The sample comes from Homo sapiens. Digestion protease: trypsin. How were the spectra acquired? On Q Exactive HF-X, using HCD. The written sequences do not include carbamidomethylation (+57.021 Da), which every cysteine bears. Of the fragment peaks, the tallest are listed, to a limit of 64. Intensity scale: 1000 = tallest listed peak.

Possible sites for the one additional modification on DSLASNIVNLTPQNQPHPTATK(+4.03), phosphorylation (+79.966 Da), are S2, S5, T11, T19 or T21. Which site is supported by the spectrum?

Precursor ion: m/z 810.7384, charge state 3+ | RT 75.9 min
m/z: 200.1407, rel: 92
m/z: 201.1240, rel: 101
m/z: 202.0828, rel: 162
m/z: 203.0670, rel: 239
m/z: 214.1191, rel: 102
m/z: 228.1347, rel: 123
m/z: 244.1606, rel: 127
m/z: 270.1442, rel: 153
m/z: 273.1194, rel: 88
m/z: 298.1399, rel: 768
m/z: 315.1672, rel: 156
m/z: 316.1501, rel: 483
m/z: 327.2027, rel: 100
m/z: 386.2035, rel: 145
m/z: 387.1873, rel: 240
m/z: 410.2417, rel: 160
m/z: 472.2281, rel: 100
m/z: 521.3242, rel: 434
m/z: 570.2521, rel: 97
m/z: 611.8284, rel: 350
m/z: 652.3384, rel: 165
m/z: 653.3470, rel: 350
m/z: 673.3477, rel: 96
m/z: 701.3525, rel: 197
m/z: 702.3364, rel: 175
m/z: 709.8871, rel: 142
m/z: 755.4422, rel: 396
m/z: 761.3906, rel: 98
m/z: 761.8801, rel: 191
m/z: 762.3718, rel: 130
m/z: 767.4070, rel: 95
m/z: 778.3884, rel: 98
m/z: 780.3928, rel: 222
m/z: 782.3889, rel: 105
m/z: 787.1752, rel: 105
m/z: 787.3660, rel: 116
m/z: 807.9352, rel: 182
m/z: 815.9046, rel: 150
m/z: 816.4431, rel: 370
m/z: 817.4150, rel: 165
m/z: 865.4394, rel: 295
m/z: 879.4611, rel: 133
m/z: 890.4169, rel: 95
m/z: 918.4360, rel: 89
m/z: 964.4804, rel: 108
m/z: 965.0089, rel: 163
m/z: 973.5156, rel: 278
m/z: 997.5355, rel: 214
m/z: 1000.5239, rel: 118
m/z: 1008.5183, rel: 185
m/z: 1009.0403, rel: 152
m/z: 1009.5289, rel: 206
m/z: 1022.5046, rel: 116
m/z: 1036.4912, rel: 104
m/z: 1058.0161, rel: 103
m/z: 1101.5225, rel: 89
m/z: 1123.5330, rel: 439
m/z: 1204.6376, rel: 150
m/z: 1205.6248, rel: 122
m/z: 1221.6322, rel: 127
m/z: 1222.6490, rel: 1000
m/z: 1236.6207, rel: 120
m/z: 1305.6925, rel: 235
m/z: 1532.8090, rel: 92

Checked against b7 at 701.3525, y12(2+) at 702.3364 and y15(2+) at 865.4394: T11 fits, no fit for S5. The ions y5 at 521.3242, y7 at 755.4422 and y11 at 1222.6490 fit T11 and not T19. It is T11, and not S2, that fits b3 at 316.1501, b4 at 387.1873 and y15(2+) at 865.4394. T11 is the modified position, so the peptide reads DSLASNIVNLT(+79.97)PQNQPHPTATK(+4.03).

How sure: 99%
Fragment annotation: 200.1407 (internal-NI-CO), 201.1240 (internal-SL), 202.0828 (internal-SN), 203.0670 (b2), 214.1191 (internal-VN), 228.1347 (internal-NI), 270.1442 (internal-PTA), 273.1194 (internal-ASN), 298.1399 (b3-H2O), 315.1672 (internal-SNI), 316.1501 (b3), 327.2027 (internal-NIV), 386.2035 (internal-LASN), 387.1873 (b4), 521.3242 (y5), 570.2521 (b6-H2O), 611.8284 (y11(2+)), 653.3470 (y12-H3PO4(2+)), 701.3525 (b7), 702.3364 (y12(2+)), 709.8871 (y13-H3PO4(2+)), 755.4422 (y7), 815.9046 (y14(2+)), 816.4431 (y15-H3PO4(2+)), 865.4394 (y15(2+)), 973.5156 (y18-H3PO4(2+)), 997.5355 (y9), 1009.0403 (y19-H3PO4(2+)), 1009.5289 (b10-H2O), 1022.5046 (y18(2+)), 1058.0161 (y19(2+)), 1204.6376 (y11-H2O), 1205.6248 (y11-NH3), 1222.6490 (y11), 1305.6925 (y12-H3PO4), 1532.8090 (y14-H3PO4)